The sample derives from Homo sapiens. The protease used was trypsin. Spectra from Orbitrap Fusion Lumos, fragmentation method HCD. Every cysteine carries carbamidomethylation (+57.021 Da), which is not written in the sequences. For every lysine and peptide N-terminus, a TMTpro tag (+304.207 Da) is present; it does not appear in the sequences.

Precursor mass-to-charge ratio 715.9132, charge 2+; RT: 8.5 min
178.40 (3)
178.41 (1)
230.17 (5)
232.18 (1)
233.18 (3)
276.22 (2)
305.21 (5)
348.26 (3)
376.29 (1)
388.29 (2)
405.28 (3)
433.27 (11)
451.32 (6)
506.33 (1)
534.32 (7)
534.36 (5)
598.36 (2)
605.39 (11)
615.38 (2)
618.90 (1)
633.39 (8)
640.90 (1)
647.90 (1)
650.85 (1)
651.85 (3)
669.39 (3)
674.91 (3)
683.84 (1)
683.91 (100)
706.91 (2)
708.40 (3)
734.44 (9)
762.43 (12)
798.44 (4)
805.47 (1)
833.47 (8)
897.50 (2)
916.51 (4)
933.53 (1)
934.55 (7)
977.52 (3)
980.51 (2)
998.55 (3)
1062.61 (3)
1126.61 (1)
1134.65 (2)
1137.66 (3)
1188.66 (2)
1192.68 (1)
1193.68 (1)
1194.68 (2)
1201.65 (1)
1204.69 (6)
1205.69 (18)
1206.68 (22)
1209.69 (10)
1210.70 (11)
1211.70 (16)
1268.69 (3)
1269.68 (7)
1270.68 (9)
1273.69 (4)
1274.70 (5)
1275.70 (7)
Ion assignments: 451.32 y1 +K; 598.36 y2 +M(ox); 669.39 y3 +A; 798.44 y4 +E; 897.50 y5 +V; 998.55 y6 +T; 433.27 b1 +Q; 534.32 b2 +T; 633.39 b3 +V; 762.43 b4 +E; 833.47 b5 +A; 980.51 b6 +M(ox); 534.36 y2-CH4SO; 934.55 y6-CH4SO; 615.38 b3-H2O; 916.51 b6-CH4SO; 405.28 a1; 506.33 a2; 605.39 a3; 734.44 a4; 805.47 a5; 683.91 precursor-CH4SO++; 706.91 precursor-H2O++; 305.21 tag ion
ID: QTVEAM(ox)K
Conf.: 99%
Mods: oxidation on M6 | Formula: C49[13C]14H109N11[15N]4O19S | Calculated mass: 1429.8096 Da | Explained intensity: 56% | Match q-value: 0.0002 | Protein: Inter-alpha-trypsin inhibitor heavy chain H2 (ITIH2, P19823) | Protein positions: 328-334 | Species: Homo sapiens | Observed mass: 1429.812 Da | Order not shown by the fragments: none